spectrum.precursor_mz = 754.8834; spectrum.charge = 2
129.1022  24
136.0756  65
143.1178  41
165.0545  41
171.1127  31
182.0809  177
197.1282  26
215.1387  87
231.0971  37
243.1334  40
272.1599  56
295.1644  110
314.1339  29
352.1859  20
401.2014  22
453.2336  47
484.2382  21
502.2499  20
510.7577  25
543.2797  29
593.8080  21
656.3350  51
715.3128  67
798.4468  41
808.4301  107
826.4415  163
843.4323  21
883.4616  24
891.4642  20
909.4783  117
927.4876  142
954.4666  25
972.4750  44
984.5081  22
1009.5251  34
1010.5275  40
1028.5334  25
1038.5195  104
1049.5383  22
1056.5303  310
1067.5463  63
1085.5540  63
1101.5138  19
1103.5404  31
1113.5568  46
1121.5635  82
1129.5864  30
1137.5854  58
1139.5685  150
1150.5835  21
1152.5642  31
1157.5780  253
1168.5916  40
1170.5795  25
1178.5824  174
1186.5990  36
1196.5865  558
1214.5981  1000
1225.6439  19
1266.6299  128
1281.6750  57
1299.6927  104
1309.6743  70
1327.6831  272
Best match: EIEQRGLTETGLY, secure, 99%
Calculated monoisotopic mass: 1507.7518 Da
Precursor error: +0.3 ppm
Explained intensity: 80%
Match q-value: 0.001
From protein: Rac GTPase-activating protein 1 (RACGAP1, Q9H0H5)
Order not fixed by the main ion series: E1-I2, G6-L7
Annotation:
1214.5981,b11
1196.5865,b11-18
1056.5303,b9
1327.6831,b12
1157.5780,b10
182.0809,y1
826.4415,b7
1139.5685,b10-18
927.4876,b8
1266.6299,y11
909.4783,b8-18
295.1644,y2
808.4301,b7-18
1299.6927,a12
1038.5195,b9-18
215.1387,a2
1309.6743,b12-18
136.0756,immonium Y
1137.5854,y10
272.1599,int(GLT)
656.3350,b5
453.2336,y4
798.4468,a7
143.1178,int(GL-28)
243.1334,b2
1010.5275,y9+i
231.0971,int(TE)
1186.5990,a11
1009.5251,y9
171.1127,int(GL)
1129.5864,a10
1028.5334,a9
401.2014,int(GLTE)
352.1859,y3

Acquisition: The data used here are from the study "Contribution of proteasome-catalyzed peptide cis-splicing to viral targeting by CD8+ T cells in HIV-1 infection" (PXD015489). Taxonomy: Homo sapiens. Sample conditions: strain: C8166; material: T cell line cells; treatment: uninfected; extract: HLA class I-bound peptides (W6/32 immunoprecipitation). Enzyme: none (no digestion step). Instrument used: Orbitrap Fusion Lumos.